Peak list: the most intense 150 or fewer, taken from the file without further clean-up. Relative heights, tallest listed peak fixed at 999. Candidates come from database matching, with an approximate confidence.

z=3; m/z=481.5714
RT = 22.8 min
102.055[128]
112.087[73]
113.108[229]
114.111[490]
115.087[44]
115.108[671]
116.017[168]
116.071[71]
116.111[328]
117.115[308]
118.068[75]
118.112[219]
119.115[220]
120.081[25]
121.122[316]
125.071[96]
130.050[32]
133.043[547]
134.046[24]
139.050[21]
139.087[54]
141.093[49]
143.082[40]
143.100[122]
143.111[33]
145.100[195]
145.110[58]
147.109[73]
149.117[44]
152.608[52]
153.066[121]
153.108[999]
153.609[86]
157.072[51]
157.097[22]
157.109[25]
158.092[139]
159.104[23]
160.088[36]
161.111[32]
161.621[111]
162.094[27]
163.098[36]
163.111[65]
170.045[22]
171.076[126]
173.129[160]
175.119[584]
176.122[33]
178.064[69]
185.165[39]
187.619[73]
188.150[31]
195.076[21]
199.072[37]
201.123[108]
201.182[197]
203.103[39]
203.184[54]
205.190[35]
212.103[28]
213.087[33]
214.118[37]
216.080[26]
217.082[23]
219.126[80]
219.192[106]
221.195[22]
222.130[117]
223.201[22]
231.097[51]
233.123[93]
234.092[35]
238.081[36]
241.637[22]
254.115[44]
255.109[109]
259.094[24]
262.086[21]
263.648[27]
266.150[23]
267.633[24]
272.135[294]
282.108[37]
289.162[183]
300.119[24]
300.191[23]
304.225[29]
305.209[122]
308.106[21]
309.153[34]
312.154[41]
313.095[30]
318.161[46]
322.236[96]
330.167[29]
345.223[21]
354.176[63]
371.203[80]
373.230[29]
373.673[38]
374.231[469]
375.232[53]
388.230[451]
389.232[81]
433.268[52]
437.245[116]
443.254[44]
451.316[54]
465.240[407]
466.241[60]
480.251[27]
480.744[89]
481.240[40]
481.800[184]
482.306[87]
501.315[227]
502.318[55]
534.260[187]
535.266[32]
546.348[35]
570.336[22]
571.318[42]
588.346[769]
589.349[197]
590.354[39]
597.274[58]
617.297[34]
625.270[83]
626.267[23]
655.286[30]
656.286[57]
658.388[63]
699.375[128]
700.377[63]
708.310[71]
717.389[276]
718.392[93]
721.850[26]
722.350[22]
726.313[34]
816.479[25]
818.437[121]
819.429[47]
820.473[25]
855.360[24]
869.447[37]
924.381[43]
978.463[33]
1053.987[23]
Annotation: {"102.055": "E immonium", "112.087": "R-NH3 immonium", "113.108": "reporter", "114.111": "reporter", "115.108": "reporter", "116.111": "reporter", "117.115": "reporter", "118.112": "reporter", "119.115": "reporter", "121.122": "reporter", "133.043": "C(cam) immonium", "134.046": "C(cam) immonium 13C", "157.109": "y1-H2O", "158.092": "y1-NH3", "175.119": "y1", "176.122": "y1 13C", "272.135": "y2-NH3", "289.162": "y2", "300.191": "internal SLV", "312.154": "internal ESL-H2O", "330.167": "internal ESL", "371.203": "y3-NH3", "388.230": "y3", "389.232": "y3 13C", "437.245": "a1", "465.240": "b1", "466.241": "b1 13C", "501.315": "y4", "502.318": "y4 13C", "570.336": "y5-H2O", "571.318": "y5-NH3", "588.346": "y5", "589.349": "y5 13C", "590.354": "y5 13C2", "597.274": "a2", "625.270": "b2", "699.375": "y6-H2O", "700.377": "y6-H2O 13C", "708.310": "b3-H2O", "717.389": "y6", "718.392": "y6 13C", "721.850": "prec++", "722.350": "prec++ 13C", "818.437": "y7", "855.360": "b4", "924.381": "b5-H2O", "978.463": "y8"}
Best candidate: [iTRAQ8plex]-C[Carbamidomethyl]C[Carbamidomethyl]TESLVNR, firm, 99%
Mods: an iTRAQ 8-plex tag on the N-terminus, carbamidomethylation on C1 and carbamidomethylation on C2 | Chemical formula: C50[13C]7H99N18[15N]O20S2 | Error: -2.5 ppm | Explained intensity: 54% | Bonds covered: 8 of 8 | Neutral mass: 1441.692 Da | Order not fixed by the main ion series: none

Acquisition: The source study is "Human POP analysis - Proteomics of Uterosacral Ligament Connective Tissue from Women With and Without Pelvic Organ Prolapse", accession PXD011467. The sample was prepared from Homo sapiens. Sample conditions: material: uterosacral ligament connective tissue. Proteins were proteolysed with trypsin. Instrument: Q Exactive.